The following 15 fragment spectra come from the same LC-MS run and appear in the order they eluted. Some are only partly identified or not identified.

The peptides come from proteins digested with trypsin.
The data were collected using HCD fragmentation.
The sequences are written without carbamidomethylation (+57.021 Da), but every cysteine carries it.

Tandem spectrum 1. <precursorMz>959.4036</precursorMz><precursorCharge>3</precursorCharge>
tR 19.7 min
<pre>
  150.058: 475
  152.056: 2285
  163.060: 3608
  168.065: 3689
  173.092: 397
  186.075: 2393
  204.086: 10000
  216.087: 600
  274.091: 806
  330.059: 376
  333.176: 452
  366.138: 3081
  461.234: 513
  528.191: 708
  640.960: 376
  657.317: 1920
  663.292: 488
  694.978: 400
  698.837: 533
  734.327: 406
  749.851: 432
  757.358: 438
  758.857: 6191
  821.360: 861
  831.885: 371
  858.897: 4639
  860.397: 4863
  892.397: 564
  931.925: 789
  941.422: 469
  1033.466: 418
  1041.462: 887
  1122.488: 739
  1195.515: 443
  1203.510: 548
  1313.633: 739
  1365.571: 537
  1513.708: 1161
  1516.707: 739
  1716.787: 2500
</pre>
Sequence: AEPPLNASASDQGEK carrying about 1362 Da of N-glycan of unsettled composition - 90%
Observed mass: 2875.189 Da
Peak labels:
<pre>
  150.058: 475 <?>
  152.056: 2285 <?>
  163.060: 3608 <?>
  168.065: 3689 <HexNAc-2H2O>
  173.092: 397 <a2>
  186.075: 2393 <HexNAc-H2O>
  204.086: 10000 <HexNAc>
  216.087: 600 <?>
  274.091: 806 <?>
  330.059: 376 <?>
  333.176: 452 <y3>
  366.138: 3081 <HexHexNAc>
  461.234: 513 <y4>
  528.191: 708 <Hex2HexNAc>
  640.960: 376 <?>
  657.317: 1920 <y13^2+>
  663.292: 488 <y6>
  694.978: 400 <?>
  698.837: 533 <?>
  734.327: 406 <y7>
  749.851: 432 <?>
  757.358: 438 <Y0^2+>
  758.857: 6191 <?>
  821.360: 861 <y8>
  831.885: 371 <?>
  858.897: 4639 <Y1^2+>
  860.397: 4863 <?>
  892.397: 564 <y9>
  931.925: 789 <Y1+Fuc^2+>
  941.422: 469 <?>
  1033.466: 418 <Y2+Fuc^2+>
  1041.462: 887 <Y3^2+>
  1122.488: 739 <Y4^2+>
  1195.515: 443 <?>
  1203.510: 548 <Y5^2+>
  1313.633: 739 <y13>
  1365.571: 537 <?>
  1513.708: 1161 <Y0>
  1516.707: 739 <?>
  1716.787: 2500 <Y1>
</pre>

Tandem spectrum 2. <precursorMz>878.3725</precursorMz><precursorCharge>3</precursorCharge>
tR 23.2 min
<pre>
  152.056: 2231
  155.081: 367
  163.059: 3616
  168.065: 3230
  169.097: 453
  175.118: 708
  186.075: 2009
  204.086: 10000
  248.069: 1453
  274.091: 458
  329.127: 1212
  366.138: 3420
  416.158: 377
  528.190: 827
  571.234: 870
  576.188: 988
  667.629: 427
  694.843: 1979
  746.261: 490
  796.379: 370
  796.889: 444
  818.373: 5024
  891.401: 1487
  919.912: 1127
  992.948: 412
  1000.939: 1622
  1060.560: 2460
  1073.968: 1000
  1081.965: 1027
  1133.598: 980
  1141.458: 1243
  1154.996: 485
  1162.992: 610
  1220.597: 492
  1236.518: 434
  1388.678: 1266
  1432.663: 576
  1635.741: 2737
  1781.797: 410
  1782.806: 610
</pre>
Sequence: SCPACPGSNITIR, glycosylated (about 1200 Da of glycan, composition uncertain) - 90%
Observed mass: 2632.096 Da
Peak labels:
<pre>
  152.056: 2231 <?>
  155.081: 367 <internal PG>
  163.059: 3616 <?>
  168.065: 3230 <HexNAc-2H2O>
  169.097: 453 <internal PA>
  175.118: 708 <y1>
  186.075: 2009 <HexNAc-H2O>
  204.086: 10000 <HexNAc>
  248.069: 1453 <b2>
  274.091: 458 <?>
  329.127: 1212 <internal CPA>
  366.138: 3420 <HexHexNAc>
  416.158: 377 <b4>
  528.190: 827 <Hex2HexNAc>
  571.234: 870 <?>
  576.188: 988 <b5>
  667.629: 427 <Y3^3+>
  694.843: 1979 <?>
  746.261: 490 <?>
  796.379: 370 <?>
  796.889: 444 <?>
  818.373: 5024 <Y1^2+>
  891.401: 1487 <Y1+Fuc^2+>
  919.912: 1127 <Y2^2+>
  992.948: 412 <Y2+Fuc^2+>
  1000.939: 1622 <Y3^2+>
  1060.560: 2460 <?>
  1073.968: 1000 <?>
  1081.965: 1027 <Y4^2+>
  1133.598: 980 <?>
  1141.458: 1243 <?>
  1154.996: 485 <?>
  1162.992: 610 <Y5^2+>
  1220.597: 492 <?>
  1236.518: 434 <?>
  1388.678: 1266 <?>
  1432.663: 576 <Y0>
  1635.741: 2737 <Y1>
  1781.797: 410 <Y1+Fuc>
  1782.806: 610 <Y1+Fuc isotope>
</pre>

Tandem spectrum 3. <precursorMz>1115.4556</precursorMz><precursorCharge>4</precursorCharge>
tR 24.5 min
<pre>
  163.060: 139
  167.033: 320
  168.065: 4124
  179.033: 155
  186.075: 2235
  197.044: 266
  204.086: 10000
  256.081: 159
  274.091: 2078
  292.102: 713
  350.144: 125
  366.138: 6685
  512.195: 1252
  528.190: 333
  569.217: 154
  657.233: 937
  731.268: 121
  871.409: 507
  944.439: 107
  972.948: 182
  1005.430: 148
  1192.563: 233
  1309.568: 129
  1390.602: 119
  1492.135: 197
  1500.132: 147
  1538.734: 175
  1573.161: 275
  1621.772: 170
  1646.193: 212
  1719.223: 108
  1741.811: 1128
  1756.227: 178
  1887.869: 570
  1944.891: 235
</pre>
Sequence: unassigned
Observed mass: 4457.793 Da

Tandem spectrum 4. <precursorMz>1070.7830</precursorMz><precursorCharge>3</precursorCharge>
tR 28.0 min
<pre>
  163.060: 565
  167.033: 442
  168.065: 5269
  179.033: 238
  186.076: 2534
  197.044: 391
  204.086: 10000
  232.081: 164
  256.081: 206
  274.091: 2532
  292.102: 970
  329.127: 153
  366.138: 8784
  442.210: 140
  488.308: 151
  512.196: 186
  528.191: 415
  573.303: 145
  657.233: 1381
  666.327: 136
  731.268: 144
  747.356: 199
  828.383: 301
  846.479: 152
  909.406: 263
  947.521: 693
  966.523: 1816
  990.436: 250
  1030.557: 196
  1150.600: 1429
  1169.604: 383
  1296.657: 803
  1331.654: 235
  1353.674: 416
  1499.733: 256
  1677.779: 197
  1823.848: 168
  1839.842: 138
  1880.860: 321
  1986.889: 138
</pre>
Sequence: N[Glycan:HexNAc5Hex5Fuc1NeuAc1]MTLLVEK - 90%
Observed mass: 3209.327 Da
Peak labels:
<pre>
  163.060: 565 <?>
  167.033: 442 <?>
  168.065: 5269 <HexNAc-2H2O>
  179.033: 238 <?>
  186.076: 2534 <HexNAc-H2O>
  197.044: 391 <?>
  204.086: 10000 <HexNAc>
  232.081: 164 <?>
  256.081: 206 <?>
  274.091: 2532 <NeuAc-H2O>
  292.102: 970 <NeuAc>
  329.127: 153 <b3-H2O>
  366.138: 8784 <HexHexNAc>
  442.210: 140 <b4-H2O>
  488.308: 151 <y4>
  512.196: 186 <HexHexNAcFuc>
  528.191: 415 <Hex2HexNAc>
  573.303: 145 <b5>
  657.233: 1381 <HexHexNAcNeuAc>
  666.327: 136 <?>
  731.268: 144 <?>
  747.356: 199 <?>
  828.383: 301 <?>
  846.479: 152 <?>
  909.406: 263 <?>
  947.521: 693 <Y0>
  966.523: 1816 <?>
  990.436: 250 <?>
  1030.557: 196 <?>
  1150.600: 1429 <Y1>
  1169.604: 383 <?>
  1296.657: 803 <Y1+Fuc>
  1331.654: 235 <?>
  1353.674: 416 <Y2>
  1499.733: 256 <Y2+Fuc>
  1677.779: 197 <Y4>
  1823.848: 168 <?>
  1839.842: 138 <Y5>
  1880.860: 321 <?>
  1986.889: 138 <?>
</pre>

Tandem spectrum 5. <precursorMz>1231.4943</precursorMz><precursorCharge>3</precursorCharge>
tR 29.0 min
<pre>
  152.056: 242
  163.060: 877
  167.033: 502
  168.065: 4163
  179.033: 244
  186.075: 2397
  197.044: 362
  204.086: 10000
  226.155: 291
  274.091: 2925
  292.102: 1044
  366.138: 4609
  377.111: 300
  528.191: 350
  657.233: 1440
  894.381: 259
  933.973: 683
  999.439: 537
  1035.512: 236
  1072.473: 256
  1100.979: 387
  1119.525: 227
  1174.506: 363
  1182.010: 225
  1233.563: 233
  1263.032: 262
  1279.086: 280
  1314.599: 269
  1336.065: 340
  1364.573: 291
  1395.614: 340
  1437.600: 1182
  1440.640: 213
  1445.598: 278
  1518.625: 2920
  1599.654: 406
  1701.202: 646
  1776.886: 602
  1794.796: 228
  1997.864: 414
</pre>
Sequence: TCDWLPKPN[Glycan:HexNAc4Hex4Fuc1NeuAc1]MSASCK - 90%
Observed mass: 3691.461 Da
Peak labels:
<pre>
  152.056: 242 <?>
  163.060: 877 <?>
  167.033: 502 <?>
  168.065: 4163 <HexNAc-2H2O>
  179.033: 244 <?>
  186.075: 2397 <HexNAc-H2O>
  197.044: 362 <?>
  204.086: 10000 <HexNAc>
  226.155: 291 <internal PK>
  274.091: 2925 <NeuAc-H2O>
  292.102: 1044 <NeuAc>
  366.138: 4609 <HexHexNAc>
  377.111: 300 <b3>
  528.191: 350 <Hex2HexNAc>
  657.233: 1440 <HexHexNAcNeuAc>
  894.381: 259 <y8>
  933.973: 683 <?>
  999.439: 537 <Y1^2+>
  1035.512: 236 <?>
  1072.473: 256 <Y1+Fuc^2+>
  1100.979: 387 <Y2^2+>
  1119.525: 227 <y10>
  1174.506: 363 <?>
  1182.010: 225 <Y3^2+>
  1233.563: 233 <?>
  1263.032: 262 <Y4^2+>
  1279.086: 280 <?>
  1314.599: 269 <?>
  1336.065: 340 <?>
  1364.573: 291 <?>
  1395.614: 340 <?>
  1437.600: 1182 <?>
  1440.640: 213 <?>
  1445.598: 278 <?>
  1518.625: 2920 <?>
  1599.654: 406 <?>
  1701.202: 646 <?>
  1776.886: 602 <?>
  1794.796: 228 <Y0>
  1997.864: 414 <Y1>
</pre>

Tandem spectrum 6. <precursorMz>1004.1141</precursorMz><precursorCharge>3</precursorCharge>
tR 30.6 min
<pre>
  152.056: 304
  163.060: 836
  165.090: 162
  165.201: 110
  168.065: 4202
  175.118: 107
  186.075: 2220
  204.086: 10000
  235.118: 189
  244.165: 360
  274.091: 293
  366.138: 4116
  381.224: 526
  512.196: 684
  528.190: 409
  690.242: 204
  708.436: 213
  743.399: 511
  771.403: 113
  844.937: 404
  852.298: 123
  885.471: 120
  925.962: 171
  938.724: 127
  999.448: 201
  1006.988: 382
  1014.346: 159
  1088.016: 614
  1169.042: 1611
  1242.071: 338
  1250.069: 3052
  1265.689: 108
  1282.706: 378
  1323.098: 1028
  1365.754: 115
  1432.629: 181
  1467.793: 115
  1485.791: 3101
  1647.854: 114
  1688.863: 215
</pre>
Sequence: AEFN[Glycan:HexNAc3Hex6Fuc1]ITLIHPK - 90%
Observed mass: 3009.320 Da
Peak labels:
<pre>
  152.056: 304 <?>
  163.060: 836 <?>
  165.090: 162 <?>
  165.201: 110 <?>
  168.065: 4202 <HexNAc-2H2O>
  175.118: 107 <?>
  186.075: 2220 <HexNAc-H2O>
  204.086: 10000 <HexNAc>
  235.118: 189 <internal HP>
  244.165: 360 <y2>
  274.091: 293 <?>
  366.138: 4116 <HexHexNAc>
  381.224: 526 <y3>
  512.196: 684 <HexHexNAcFuc>
  528.190: 409 <Hex2HexNAc>
  690.242: 204 <?>
  708.436: 213 <y6>
  743.399: 511 <Y1^2+>
  771.403: 113 <b7-H2O>
  844.937: 404 <Y2^2+>
  852.298: 123 <?>
  885.471: 120 <b8-NH3>
  925.962: 171 <Y3^2+>
  938.724: 127 <?>
  999.448: 201 <?>
  1006.988: 382 <Y4^2+>
  1014.346: 159 <?>
  1088.016: 614 <Y5^2+>
  1169.042: 1611 <?>
  1242.071: 338 <?>
  1250.069: 3052 <?>
  1265.689: 108 <?>
  1282.706: 378 <Y0>
  1323.098: 1028 <?>
  1365.754: 115 <?>
  1432.629: 181 <?>
  1467.793: 115 <?>
  1485.791: 3101 <Y1>
  1647.854: 114 <?>
  1688.863: 215 <Y2>
</pre>

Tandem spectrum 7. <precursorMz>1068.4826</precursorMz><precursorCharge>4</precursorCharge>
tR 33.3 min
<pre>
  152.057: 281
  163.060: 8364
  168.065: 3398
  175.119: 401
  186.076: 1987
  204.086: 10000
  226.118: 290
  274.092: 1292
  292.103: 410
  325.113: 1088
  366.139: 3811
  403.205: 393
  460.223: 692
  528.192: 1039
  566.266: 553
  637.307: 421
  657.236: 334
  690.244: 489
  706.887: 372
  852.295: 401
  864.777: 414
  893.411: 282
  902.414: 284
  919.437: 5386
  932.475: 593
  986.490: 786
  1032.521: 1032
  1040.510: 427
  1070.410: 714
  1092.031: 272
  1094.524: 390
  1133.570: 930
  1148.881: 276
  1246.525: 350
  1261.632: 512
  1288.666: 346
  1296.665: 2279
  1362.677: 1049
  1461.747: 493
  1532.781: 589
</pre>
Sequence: VNLTTNTIAVTQTLPNAAYNNR with an N-glycan of about 1882 Da, composition not settled - 90%
Observed mass: 4269.901 Da
Peak labels:
<pre>
  152.057: 281 <?>
  163.060: 8364 <?>
  168.065: 3398 <HexNAc-2H2O>
  175.119: 401 <y1>
  186.076: 1987 <HexNAc-H2O>
  204.086: 10000 <HexNAc>
  226.118: 290 <?>
  274.092: 1292 <NeuAc-H2O>
  292.103: 410 <NeuAc>
  325.113: 1088 <?>
  366.139: 3811 <HexHexNAc>
  403.205: 393 <y3>
  460.223: 692 <y8^2+>
  528.192: 1039 <Hex2HexNAc>
  566.266: 553 <y4>
  637.307: 421 <y5>
  657.236: 334 <HexHexNAcNeuAc>
  690.244: 489 <?>
  706.887: 372 <?>
  852.295: 401 <?>
  864.777: 414 <Y1^3+>
  893.411: 282 <?>
  902.414: 284 <y8-NH3>
  919.437: 5386 <y8>
  932.475: 593 <Y2^3+>
  986.490: 786 <Y3^3+>
  1032.521: 1032 <y9>
  1040.510: 427 <Y4^3+>
  1070.410: 714 <?>
  1092.031: 272 <?>
  1094.524: 390 <Y5^3+>
  1133.570: 930 <y10>
  1148.881: 276 <?>
  1246.525: 350 <?>
  1261.632: 512 <y11>
  1288.666: 346 <?>
  1296.665: 2279 <Y1^2+>
  1362.677: 1049 <y12>
  1461.747: 493 <y13>
  1532.781: 589 <y14>
</pre>

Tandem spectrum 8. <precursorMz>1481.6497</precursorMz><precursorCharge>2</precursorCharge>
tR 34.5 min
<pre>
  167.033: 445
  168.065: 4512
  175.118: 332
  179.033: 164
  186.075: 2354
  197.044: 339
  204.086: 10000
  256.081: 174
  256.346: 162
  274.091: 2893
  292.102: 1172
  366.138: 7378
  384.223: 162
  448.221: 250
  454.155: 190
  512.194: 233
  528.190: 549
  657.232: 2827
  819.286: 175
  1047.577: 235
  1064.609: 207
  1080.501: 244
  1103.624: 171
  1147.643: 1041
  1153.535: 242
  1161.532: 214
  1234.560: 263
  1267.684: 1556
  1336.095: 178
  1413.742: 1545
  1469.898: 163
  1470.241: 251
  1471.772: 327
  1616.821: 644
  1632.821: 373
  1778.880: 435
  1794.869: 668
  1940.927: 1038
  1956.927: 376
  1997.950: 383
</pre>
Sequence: none found
Observed mass: 2961.285 Da

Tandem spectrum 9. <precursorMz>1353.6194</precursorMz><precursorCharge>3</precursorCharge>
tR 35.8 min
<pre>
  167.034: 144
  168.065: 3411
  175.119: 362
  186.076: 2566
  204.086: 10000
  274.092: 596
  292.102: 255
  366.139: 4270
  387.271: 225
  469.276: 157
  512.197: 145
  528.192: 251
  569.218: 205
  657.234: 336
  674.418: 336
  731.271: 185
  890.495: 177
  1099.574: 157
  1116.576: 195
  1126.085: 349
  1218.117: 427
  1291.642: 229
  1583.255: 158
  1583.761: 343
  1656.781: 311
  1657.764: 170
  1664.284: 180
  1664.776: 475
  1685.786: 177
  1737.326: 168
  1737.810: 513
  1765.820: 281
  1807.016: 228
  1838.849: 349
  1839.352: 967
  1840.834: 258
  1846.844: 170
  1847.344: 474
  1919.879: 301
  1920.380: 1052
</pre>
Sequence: LDAPTNLQFVNETDSTVLVR carrying about 1826 Da of N-glycan of unsettled composition, taking the precursor as the M+1 isotope peak - 90%
Observed mass: 4057.836 Da
Peak labels:
<pre>
  167.034: 144 <?>
  168.065: 3411 <HexNAc-2H2O>
  175.119: 362 <y1>
  186.076: 2566 <HexNAc-H2O>
  204.086: 10000 <HexNAc>
  274.092: 596 <?>
  292.102: 255 <?>
  366.139: 4270 <HexHexNAc>
  387.271: 225 <y3>
  469.276: 157 <?>
  512.197: 145 <?>
  528.192: 251 <Hex2HexNAc>
  569.218: 205 <?>
  657.234: 336 <?>
  674.418: 336 <y6>
  731.271: 185 <?>
  890.495: 177 <y8>
  1099.574: 157 <b10>
  1116.576: 195 <Y0^2+>
  1126.085: 349 <?>
  1218.117: 427 <Y1^2+>
  1291.642: 229 <?>
  1583.255: 158 <?>
  1583.761: 343 <?>
  1656.781: 311 <?>
  1657.764: 170 <?>
  1664.284: 180 <?>
  1664.776: 475 <?>
  1685.786: 177 <?>
  1737.326: 168 <?>
  1737.810: 513 <?>
  1765.820: 281 <?>
  1807.016: 228 <?>
  1838.849: 349 <?>
  1839.352: 967 <?>
  1840.834: 258 <?>
  1846.844: 170 <?>
  1847.344: 474 <?>
  1919.879: 301 <?>
  1920.380: 1052 <?>
</pre>

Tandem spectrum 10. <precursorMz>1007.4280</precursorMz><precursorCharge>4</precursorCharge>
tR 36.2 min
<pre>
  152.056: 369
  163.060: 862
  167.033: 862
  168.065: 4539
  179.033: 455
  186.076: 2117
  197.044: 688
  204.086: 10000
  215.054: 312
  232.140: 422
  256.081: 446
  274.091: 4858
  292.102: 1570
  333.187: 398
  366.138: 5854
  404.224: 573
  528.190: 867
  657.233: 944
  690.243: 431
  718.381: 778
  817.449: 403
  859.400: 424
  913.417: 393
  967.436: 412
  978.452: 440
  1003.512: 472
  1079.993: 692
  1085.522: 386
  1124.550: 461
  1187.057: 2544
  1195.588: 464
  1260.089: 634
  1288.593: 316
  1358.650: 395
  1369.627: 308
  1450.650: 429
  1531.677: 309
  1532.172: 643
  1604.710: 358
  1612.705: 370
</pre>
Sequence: ITPNNN[Glycan:HexNAc3Hex5Fuc1NeuAc1]GTYACFVSNLATGR - 90%
Observed mass: 4025.683 Da
Peak labels:
<pre>
  152.056: 369 <?>
  163.060: 862 <?>
  167.033: 862 <?>
  168.065: 4539 <HexNAc-2H2O>
  179.033: 455 <?>
  186.076: 2117 <HexNAc-H2O>
  197.044: 688 <?>
  204.086: 10000 <HexNAc>
  215.054: 312 <?>
  232.140: 422 <y2>
  256.081: 446 <?>
  274.091: 4858 <NeuAc-H2O>
  292.102: 1570 <NeuAc>
  333.187: 398 <y3>
  366.138: 5854 <HexHexNAc>
  404.224: 573 <y4>
  528.190: 867 <Hex2HexNAc>
  657.233: 944 <HexHexNAcNeuAc>
  690.243: 431 <?>
  718.381: 778 <y7>
  817.449: 403 <y8>
  859.400: 424 <Y2^3+>
  913.417: 393 <Y3^3+>
  967.436: 412 <Y4^3+>
  978.452: 440 <y18^2+>
  1003.512: 472 <?>
  1079.993: 692 <?>
  1085.522: 386 <Y0^2+>
  1124.550: 461 <y10>
  1187.057: 2544 <Y1^2+>
  1195.588: 464 <y11>
  1260.089: 634 <Y1+Fuc^2+>
  1288.593: 316 <Y2^2+>
  1358.650: 395 <y12>
  1369.627: 308 <Y3^2+>
  1450.650: 429 <Y4^2+>
  1531.677: 309 <Y5^2+>
  1532.172: 643 <Y5^2+ isotope>
  1604.710: 358 <?>
  1612.705: 370 <?>
</pre>

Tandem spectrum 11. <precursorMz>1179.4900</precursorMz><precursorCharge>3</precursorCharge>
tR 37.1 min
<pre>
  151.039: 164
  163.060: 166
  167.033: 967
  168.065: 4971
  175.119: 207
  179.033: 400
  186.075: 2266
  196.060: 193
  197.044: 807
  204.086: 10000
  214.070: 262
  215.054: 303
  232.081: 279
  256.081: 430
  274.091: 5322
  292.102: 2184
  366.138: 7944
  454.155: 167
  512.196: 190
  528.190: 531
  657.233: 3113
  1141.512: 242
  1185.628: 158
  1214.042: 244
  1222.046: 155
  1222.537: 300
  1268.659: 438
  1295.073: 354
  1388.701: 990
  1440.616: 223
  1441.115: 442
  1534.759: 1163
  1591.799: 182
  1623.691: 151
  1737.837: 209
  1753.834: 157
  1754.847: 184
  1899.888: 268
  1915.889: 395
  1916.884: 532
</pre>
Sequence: no reliable match
Observed mass: 3535.448 Da

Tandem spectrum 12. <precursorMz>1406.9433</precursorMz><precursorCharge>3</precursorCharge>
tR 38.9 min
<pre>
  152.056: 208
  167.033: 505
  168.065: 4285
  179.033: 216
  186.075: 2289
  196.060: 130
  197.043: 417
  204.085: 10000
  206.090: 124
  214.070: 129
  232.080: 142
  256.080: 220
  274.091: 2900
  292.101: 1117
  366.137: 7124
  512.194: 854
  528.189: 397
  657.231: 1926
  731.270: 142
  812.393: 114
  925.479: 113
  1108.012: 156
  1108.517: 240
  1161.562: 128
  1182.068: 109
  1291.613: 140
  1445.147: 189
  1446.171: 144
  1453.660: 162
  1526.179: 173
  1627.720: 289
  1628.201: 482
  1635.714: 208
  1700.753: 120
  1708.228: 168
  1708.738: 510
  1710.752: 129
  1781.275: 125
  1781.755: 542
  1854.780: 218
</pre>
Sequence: none found
Observed mass: 4217.808 Da

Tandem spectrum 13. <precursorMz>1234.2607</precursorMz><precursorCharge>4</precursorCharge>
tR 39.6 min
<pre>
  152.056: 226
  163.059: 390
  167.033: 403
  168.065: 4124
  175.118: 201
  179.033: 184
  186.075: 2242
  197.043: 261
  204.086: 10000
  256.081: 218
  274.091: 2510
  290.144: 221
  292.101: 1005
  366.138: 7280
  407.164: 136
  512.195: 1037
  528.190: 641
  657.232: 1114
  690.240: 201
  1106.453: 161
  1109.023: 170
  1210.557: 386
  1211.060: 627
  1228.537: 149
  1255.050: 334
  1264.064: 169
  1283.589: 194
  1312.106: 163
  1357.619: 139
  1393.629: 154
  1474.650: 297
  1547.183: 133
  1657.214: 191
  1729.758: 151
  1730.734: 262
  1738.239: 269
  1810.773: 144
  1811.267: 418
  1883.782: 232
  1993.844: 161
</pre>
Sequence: none found
Observed mass: 4933.014 Da

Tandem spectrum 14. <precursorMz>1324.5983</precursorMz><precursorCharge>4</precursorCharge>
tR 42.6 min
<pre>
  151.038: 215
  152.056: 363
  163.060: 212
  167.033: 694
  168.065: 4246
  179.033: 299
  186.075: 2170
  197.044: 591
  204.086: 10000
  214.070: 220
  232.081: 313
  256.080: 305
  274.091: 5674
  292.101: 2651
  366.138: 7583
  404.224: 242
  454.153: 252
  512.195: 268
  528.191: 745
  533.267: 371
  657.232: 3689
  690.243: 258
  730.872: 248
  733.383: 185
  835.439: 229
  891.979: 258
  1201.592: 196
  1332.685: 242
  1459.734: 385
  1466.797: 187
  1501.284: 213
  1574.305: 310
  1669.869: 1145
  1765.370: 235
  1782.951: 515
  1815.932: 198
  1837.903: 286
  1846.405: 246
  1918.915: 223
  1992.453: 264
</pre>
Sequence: unidentified
Observed mass: 5294.364 Da

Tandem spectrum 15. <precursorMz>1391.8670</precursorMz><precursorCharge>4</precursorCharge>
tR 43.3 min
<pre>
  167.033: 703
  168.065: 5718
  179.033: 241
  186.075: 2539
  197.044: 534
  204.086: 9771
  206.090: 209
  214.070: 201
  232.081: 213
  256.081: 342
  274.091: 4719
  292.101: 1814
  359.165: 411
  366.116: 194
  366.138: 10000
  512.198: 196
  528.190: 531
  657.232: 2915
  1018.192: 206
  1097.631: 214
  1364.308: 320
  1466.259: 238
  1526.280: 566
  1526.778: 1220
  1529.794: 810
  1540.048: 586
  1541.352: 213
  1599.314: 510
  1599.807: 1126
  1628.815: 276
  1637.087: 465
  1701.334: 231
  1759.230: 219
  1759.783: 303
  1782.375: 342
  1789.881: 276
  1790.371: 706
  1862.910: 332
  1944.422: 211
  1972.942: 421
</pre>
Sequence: no reliable match
Observed mass: 5563.439 Da